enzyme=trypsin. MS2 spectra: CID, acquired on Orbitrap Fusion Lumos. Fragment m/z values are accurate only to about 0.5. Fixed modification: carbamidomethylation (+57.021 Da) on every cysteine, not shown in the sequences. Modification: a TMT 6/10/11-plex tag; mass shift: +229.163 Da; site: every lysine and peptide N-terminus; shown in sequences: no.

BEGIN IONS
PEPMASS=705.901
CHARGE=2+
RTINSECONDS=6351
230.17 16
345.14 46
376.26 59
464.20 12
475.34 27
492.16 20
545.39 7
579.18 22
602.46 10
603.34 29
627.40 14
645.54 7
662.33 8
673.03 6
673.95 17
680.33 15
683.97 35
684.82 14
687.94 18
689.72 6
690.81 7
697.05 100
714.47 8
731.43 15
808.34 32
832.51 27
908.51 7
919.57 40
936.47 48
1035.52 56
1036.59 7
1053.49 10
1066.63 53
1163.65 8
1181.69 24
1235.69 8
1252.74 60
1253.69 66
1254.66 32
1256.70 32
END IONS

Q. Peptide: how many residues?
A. Its length is 8 residues.

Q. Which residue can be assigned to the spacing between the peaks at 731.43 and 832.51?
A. gap=101.08; residue=threonine (T); residue mass=101.05

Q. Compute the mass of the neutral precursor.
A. With 1.00728 as the proton mass, (m/z − 1.00728) × 2 = 1409.787 Da.

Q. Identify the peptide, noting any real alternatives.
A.
1. DFSTQQVK | 99%

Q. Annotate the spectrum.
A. [(345.14, "b1"), (376.26, "y1"), (464.20, "a2"), (475.34, "y2"), (492.16, "b2"), (579.18, "b3"), (603.34, "y3"), (662.33, "b4-H2O"), (680.33, "b4"), (697.05, "precursor-H2O++"), (714.47, "y4-NH3"), (731.43, "y4"), (808.34, "b5"), (832.51, "y5"), (908.51, "a6"), (919.57, "y6"), (936.47, "b6"), (1035.52, "b7"), (1036.59, "b7 iso1"), (1066.63, "y7")]

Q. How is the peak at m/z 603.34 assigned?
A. Ion y3 is the peak at m/z 603.34: the last 3 residues (QVK), charge 1+.

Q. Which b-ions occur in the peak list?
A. b1, b2, b3, b4, b5, b6 and b7.